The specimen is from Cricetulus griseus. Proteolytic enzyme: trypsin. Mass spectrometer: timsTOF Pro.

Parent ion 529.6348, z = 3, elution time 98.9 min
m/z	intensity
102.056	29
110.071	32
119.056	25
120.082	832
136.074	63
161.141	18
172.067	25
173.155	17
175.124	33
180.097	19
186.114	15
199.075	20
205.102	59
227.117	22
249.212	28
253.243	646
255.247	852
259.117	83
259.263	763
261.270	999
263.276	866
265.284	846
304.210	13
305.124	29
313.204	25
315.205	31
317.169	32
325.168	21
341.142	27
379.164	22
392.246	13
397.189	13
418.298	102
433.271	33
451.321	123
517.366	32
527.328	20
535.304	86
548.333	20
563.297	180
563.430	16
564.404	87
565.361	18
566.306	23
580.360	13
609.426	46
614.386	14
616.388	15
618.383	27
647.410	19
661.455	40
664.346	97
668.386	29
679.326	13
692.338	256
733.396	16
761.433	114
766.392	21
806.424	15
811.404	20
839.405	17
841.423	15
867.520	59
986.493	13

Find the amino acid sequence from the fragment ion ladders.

At charge 3+, a precursor m/z of 529.6348 gives a neutral mass of 1585.883 Da.

Series: y; read from: C-terminus; start: water plus a proton (19.018):
y1 451.321: +432.303 = K(+304.21)
y2 564.404: +113.083 = L/I
y3 661.455: +97.051 = P
Taking the last y ion from MH+ leaves 925.43 = residues left unassigned

b ladder (N-terminus first), start = proton (1.007):
b2 563.297: +562.290 = a gap consistent with E + E, after taking off the terminal +304.21
b3 692.338: +129.041 = E
b4 839.405: +147.067 = F

b 839.405 plus y 661.455 differs from the neutral mass plus two protons by 87.04 = S

From these steps alone: [gap 562.290]EFSPLK(tmtpro). L is written for L/I.

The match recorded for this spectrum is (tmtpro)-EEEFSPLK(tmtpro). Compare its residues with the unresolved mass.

Gap 562.290 -> (tmtpro)-EE (562.292)
The whole peptide comes to 1585.885 Da, against 1585.883 measured.

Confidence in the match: almost certain
Identified fragments:
451.321,y(1)
564.404,y(2)
661.455,y(3)
563.297,b(2)
692.338,b(3)
839.405,b(4)
535.304,a(2)
664.346,a(3)
102.056,immonium E
120.082,immonium F